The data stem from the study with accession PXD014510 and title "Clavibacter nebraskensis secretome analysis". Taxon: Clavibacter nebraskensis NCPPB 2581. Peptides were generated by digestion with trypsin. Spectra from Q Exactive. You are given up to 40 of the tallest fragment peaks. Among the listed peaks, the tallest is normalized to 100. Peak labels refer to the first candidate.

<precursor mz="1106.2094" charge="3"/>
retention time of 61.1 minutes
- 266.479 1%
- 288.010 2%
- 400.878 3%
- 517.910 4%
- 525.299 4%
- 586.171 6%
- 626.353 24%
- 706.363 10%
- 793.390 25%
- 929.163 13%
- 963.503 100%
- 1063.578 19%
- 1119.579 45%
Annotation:
706.363  y7
793.390  y8
963.503  y10
1119.579  y12
626.353  b6
525.299  int. PTVQV
Peptide matches:
* TPTVQVPDVSGM[Oxidation]SPADAQSAIEGVGLSFAQGGAR | 0.60
* something unlisted | 0.40